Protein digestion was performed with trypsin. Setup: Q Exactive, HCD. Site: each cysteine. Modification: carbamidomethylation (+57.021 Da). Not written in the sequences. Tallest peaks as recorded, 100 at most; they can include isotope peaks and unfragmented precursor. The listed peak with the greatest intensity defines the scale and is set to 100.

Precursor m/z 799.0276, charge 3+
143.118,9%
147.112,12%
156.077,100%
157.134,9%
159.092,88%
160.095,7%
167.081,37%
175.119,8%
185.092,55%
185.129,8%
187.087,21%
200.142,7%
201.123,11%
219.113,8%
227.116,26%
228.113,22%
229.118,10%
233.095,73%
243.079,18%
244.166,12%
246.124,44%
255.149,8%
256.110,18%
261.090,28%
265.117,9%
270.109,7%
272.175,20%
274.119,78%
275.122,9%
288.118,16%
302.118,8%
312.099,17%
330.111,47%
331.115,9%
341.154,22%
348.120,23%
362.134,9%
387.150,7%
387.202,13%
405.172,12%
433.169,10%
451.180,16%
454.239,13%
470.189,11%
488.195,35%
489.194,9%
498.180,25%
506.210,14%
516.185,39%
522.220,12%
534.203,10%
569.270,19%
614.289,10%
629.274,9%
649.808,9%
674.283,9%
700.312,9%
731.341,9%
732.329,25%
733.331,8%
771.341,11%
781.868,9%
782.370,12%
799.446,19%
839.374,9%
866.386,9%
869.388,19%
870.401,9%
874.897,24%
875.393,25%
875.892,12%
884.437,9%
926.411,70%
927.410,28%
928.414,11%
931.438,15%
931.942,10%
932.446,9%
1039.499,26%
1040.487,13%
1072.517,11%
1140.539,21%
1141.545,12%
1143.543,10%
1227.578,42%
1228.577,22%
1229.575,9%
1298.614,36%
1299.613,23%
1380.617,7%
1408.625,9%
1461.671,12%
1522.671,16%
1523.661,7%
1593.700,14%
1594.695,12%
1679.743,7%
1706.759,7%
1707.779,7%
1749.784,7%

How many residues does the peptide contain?
The peptide is 21 residues long.

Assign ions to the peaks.
156.077 is y1, 227.116 is y2, 341.154 is y3, 454.239 is y4, 569.270 is y5, 732.329 is y6, 869.388 is y7, 926.411 is y8, 1039.499 is y9, 1140.539 is y10, 1227.578 is y11, 614.289 is y11++, 1298.614 is y12, 649.808 is y12++, 1461.671 is y13, 731.341 is y13++, 781.868 is y14++, 839.374 is y15++, 874.897 is y16++, 931.438 is y17++, 261.090 is b2, 348.120 is b3, 534.203 is b4, 219.113 is y4-NH3++, 866.386 is y16-NH3++, 243.079 is b2-H2O, 330.111 is b3-H2O, 516.185 is b4-H2O, 629.274 is b5-H2O, 700.312 is b6-H2O, 233.095 is a2, 506.210 is a4, 157.134 is internal IA-CO, 185.129 is internal IA, 201.123 is internal DI-CO, 229.118 is internal DI, 246.124 is internal SW-CO, 265.117 is internal TY, 270.109 is internal ADT-H2O, 274.119 is internal SW, 288.118 is internal ADT, 387.202 is internal SWI, 451.180 is internal ADTY, 159.092 is W immonium, 160.095 is W immonium isotope, 275.122 is internal SW isotope, 331.115 is b3-H2O isotope, 733.331 is y6 isotope, 782.370 is y14++ isotope, 875.393 is y16++ isotope, 875.892 is y16++ 2nd isotope, 927.410 is y8 isotope, 928.414 is y8 2nd isotope, 931.942 is y17++ isotope, 932.446 is y17++ 2nd isotope, 1141.545 is y10 isotope, 1228.577 is y11 isotope, 1229.575 is y11 2nd isotope, 1299.613 is y12 isotope

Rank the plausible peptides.
EMSWIADTYASTIGHYDINAH, 0.99

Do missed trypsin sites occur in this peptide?
Zero.

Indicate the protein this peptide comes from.
Glutamate dehydrogenase 1, mitochondrial (Glud1, P10860), residues 232 to 252.

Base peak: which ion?
The ion y1 gives the peak at m/z 156.077; it corresponds to the last residue (H), charge 1+.